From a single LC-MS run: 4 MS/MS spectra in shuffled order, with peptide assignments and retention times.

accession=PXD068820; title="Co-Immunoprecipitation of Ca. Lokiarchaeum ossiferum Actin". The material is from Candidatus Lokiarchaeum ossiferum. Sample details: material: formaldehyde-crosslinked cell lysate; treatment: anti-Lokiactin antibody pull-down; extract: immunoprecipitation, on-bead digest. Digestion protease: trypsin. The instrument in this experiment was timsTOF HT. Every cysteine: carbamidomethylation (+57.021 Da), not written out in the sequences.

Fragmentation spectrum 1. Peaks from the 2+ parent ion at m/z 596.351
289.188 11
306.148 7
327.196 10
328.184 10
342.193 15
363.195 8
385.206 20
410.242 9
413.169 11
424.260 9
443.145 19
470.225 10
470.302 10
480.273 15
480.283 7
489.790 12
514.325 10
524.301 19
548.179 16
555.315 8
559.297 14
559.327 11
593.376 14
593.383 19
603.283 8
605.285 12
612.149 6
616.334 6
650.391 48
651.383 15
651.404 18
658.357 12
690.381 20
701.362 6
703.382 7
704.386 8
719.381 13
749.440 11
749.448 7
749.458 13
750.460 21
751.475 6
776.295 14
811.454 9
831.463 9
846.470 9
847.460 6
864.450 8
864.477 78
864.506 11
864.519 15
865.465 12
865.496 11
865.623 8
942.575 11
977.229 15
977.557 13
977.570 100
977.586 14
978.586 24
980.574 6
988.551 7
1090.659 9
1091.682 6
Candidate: TLIDVGLGYIK (prob. 0.99)
Interpreted peaks:
289.188 11 n/a
306.148 7 n/a
327.196 10 n/a
328.184 10 n/a
342.193 15 n/a
363.195 8 n/a
385.206 20 n/a
410.242 9 n/a
413.169 11 n/a
424.260 9 n/a
443.145 19 n/a
470.225 10 n/a
470.302 10 n/a
480.273 15 n/a
480.283 7 y_4
489.790 12 n/a
514.325 10 n/a
524.301 19 n/a
548.179 16 n/a
555.315 8 n/a
559.297 14 n/a
559.327 11 n/a
593.376 14 y_5
593.383 19 n/a
603.283 8 n/a
605.285 12 n/a
612.149 6 n/a
616.334 6 n/a
650.391 48 y_6
651.383 15 n/a
651.404 18 n/a
658.357 12 n/a
690.381 20 n/a
701.362 6 n/a
703.382 7 n/a
704.386 8 n/a
719.381 13 n/a
749.440 11 n/a
749.448 7 n/a
749.458 13 y_7
750.460 21 n/a
751.475 6 n/a
776.295 14 n/a
811.454 9 n/a
831.463 9 n/a
846.470 9 y_8-18
847.460 6 y_8-17
864.450 8 n/a
864.477 78 y_8
864.506 11 n/a
864.519 15 n/a
865.465 12 n/a
865.496 11 n/a
865.623 8 n/a
942.575 11 n/a
977.229 15 n/a
977.557 13 n/a
977.570 100 y_9
977.586 14 n/a
978.586 24 n/a
980.574 6 n/a
988.551 7 n/a
1090.659 9 y_10
1091.682 6 n/a
tR = 54.6 min

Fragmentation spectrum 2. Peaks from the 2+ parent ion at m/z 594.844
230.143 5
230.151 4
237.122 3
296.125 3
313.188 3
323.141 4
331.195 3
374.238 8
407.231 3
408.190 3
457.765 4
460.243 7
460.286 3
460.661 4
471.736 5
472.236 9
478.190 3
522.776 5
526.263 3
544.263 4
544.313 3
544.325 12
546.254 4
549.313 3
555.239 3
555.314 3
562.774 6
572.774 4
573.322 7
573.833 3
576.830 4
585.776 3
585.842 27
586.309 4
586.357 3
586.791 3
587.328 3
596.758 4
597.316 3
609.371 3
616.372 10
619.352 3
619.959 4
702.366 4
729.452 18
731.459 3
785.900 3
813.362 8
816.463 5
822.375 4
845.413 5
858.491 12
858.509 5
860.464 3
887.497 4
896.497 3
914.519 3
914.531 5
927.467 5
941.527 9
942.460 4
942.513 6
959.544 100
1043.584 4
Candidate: TKTEIELVQK (prob. 0.99)
Interpreted peaks:
230.143 5 n/a
230.151 4 b_2
237.122 3 n/a
296.125 3 n/a
313.188 3 b_3-18
323.141 4 n/a
331.195 3 b_3
374.238 8 y_3
407.231 3 n/a
408.190 3 n/a
457.765 4 b_8^2+
460.243 7 b_4
460.286 3 n/a
460.661 4 n/a
471.736 5 n/a
472.236 9 n/a
478.190 3 n/a
522.776 5 n/a
526.263 3 n/a
544.263 4 n/a
544.313 3 n/a
544.325 12 y_9^2+
546.254 4 n/a
549.313 3 n/a
555.239 3 n/a
555.314 3 b_5-18
562.774 6 n/a
572.774 4 n/a
573.322 7 b_5
573.833 3 n/a
576.830 4 n/a
585.776 3 n/a
585.842 27 p-18^2+
586.309 4 n/a
586.357 3 n/a
586.791 3 n/a
587.328 3 n/a
596.758 4 n/a
597.316 3 n/a
609.371 3 n/a
616.372 10 y_5
619.352 3 n/a
619.959 4 n/a
702.366 4 b_6
729.452 18 y_6
731.459 3 n/a
785.900 3 n/a
813.362 8 n/a
816.463 5 n/a
822.375 4 n/a
845.413 5 n/a
858.491 12 y_7
858.509 5 n/a
860.464 3 n/a
887.497 4 n/a
896.497 3 b_8-18
914.519 3 b_8
914.531 5 n/a
927.467 5 n/a
941.527 9 y_8-18
942.460 4 n/a
942.513 6 y_8-17
959.544 100 y_8
1043.584 4 n/a
tR = 26.5 min

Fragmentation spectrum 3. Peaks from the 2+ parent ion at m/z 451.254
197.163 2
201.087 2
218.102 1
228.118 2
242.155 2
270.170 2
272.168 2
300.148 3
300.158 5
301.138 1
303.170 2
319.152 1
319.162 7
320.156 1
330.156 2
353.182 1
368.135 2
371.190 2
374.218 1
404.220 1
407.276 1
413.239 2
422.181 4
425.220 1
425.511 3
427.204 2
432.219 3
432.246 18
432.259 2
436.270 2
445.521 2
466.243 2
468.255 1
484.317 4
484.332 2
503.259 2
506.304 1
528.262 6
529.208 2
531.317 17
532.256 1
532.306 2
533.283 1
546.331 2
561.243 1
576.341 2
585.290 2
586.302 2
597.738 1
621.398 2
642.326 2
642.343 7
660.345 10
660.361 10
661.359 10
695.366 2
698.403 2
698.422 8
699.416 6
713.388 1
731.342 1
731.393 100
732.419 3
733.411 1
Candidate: GIAEVLDGK (prob. 0.99)
Interpreted peaks:
197.163 2 n/a
201.087 2 int(AE)
218.102 1 n/a
228.118 2 n/a
242.155 2 n/a
270.170 2 n/a
272.168 2 n/a
300.148 3 n/a
300.158 5 int(AEV)
301.138 1 n/a
303.170 2 n/a
319.152 1 n/a
319.162 7 y_3
320.156 1 n/a
330.156 2 n/a
353.182 1 b_4-18
368.135 2 n/a
371.190 2 b_4
374.218 1 n/a
404.220 1 n/a
407.276 1 n/a
413.239 2 int(IAEV)
422.181 4 n/a
425.220 1 n/a
425.511 3 n/a
427.204 2 n/a
432.219 3 n/a
432.246 18 y_4
432.259 2 n/a
436.270 2 n/a
445.521 2 n/a
466.243 2 n/a
468.255 1 n/a
484.317 4 n/a
484.332 2 n/a
503.259 2 n/a
506.304 1 n/a
528.262 6 n/a
529.208 2 n/a
531.317 17 y_5
532.256 1 n/a
532.306 2 n/a
533.283 1 n/a
546.331 2 n/a
561.243 1 n/a
576.341 2 n/a
585.290 2 n/a
586.302 2 n/a
597.738 1 n/a
621.398 2 n/a
642.326 2 n/a
642.343 7 y_6-18
660.345 10 n/a
660.361 10 y_6
661.359 10 n/a
695.366 2 n/a
698.403 2 n/a
698.422 8 n/a
699.416 6 n/a
713.388 1 y_7-18
731.342 1 n/a
731.393 100 y_7
732.419 3 n/a
733.411 1 n/a
tR = 36.7 min

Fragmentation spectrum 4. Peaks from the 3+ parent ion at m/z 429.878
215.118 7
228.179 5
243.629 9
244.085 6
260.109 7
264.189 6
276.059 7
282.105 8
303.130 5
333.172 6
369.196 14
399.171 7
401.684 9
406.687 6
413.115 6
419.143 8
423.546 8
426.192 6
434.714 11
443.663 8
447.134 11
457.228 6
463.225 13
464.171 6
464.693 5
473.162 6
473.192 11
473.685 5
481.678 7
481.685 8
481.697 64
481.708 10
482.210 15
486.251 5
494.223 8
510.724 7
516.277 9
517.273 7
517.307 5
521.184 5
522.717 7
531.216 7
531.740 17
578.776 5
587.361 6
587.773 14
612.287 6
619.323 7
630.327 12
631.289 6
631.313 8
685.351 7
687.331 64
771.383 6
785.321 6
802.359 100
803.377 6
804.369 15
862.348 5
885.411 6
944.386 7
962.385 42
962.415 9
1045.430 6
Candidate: IIVCDGNFHGR (prob. 0.99)
Interpreted peaks:
215.118 7 y_2-17
228.179 5 n/a
243.629 9 n/a
244.085 6 n/a
260.109 7 n/a
264.189 6 n/a
276.059 7 n/a
282.105 8 n/a
303.130 5 n/a
333.172 6 n/a
369.196 14 y_3
399.171 7 n/a
401.684 9 y_7^2+
406.687 6 n/a
413.115 6 n/a
419.143 8 n/a
423.546 8 n/a
426.192 6 n/a
434.714 11 n/a
443.663 8 n/a
447.134 11 n/a
457.228 6 n/a
463.225 13 n/a
464.171 6 n/a
464.693 5 n/a
473.162 6 n/a
473.192 11 y_8-17^2+
473.685 5 n/a
481.678 7 n/a
481.685 8 n/a
481.697 64 y_8^2+
481.708 10 n/a
482.210 15 n/a
486.251 5 n/a
494.223 8 n/a
510.724 7 n/a
516.277 9 n/a
517.273 7 n/a
517.307 5 n/a
521.184 5 n/a
522.717 7 y_9-17^2+
531.216 7 n/a
531.740 17 n/a
578.776 5 y_10-18^2+
587.361 6 n/a
587.773 14 y_10^2+
612.287 6 n/a
619.323 7 n/a
630.327 12 n/a
631.289 6 n/a
631.313 8 n/a
685.351 7 n/a
687.331 64 y_6
771.383 6 n/a
785.321 6 y_7-17
802.359 100 y_7
803.377 6 n/a
804.369 15 n/a
862.348 5 n/a
885.411 6 n/a
944.386 7 y_8-18
962.385 42 y_8
962.415 9 n/a
1045.430 6 n/a
tR = 27.6 min